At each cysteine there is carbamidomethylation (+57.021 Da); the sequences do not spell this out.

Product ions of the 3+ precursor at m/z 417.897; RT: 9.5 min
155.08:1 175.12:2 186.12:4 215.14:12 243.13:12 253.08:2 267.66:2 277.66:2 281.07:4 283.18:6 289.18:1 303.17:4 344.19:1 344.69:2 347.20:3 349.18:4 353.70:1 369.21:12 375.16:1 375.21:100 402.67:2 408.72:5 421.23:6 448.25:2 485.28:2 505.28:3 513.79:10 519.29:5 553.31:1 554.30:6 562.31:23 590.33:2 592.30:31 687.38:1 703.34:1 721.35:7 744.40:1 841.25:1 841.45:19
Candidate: GAPGKPGPATATAR
Reliability: secure
Next best: nothing close
Mods: none
Chemical formula: C53H90N18O17
Monoisotopic mass: 1250.6731 Da
Backbone bonds with an ion: 10 of 13
Species: Mus musculus
Neutral mass: 1250.669 Da
Fragment annotation:
- y1, 175.12
- PGK internal, 283.18
- y7(2+), 344.19
- y3, 347.20
- y12(3+), 375.21
- b10-H2O(2+), 408.72
- y9(2+), 421.23
- y10(2+), 485.28
- y11-NH3(2+), 505.28
- y11(2+), 513.79
- y5, 519.29
- y12-H2O(2+), 553.31
- y12(2+), 562.31
- y6, 590.33
- y7, 687.38
- y8, 744.40
- y9, 841.45

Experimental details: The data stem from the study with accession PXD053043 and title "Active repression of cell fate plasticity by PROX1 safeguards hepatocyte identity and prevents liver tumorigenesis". The specimen is from Mus musculus. The study asks whether lineage-specific repressors such as PROX1 actively suppress alternative cell fates to safeguard hepatocyte identity and prevent liver cancer. For the proteomics part, PROX1 was immunoprecipitated from nuclear lysates of mouse liver and hippocampus, with control IgG pull-downs, to identify PROX1 interaction partners. Nuclei isolated from liver or hippocampus; PROX1 or control IgG immunoprecipitation on Protein A/G beads; trypsin digestion by autoSP3; nanoLC C18 60 min gradient, Orbitrap Exploris 480, data-dependent acquisition, MaxQuant label-free quantification. Conditions of this sample: strain: C57BL/6N; extract: nuclear lysate immunoprecipitation. Protease: trypsin. MS/MS on Orbitrap Exploris 480, fragmentation by HCD.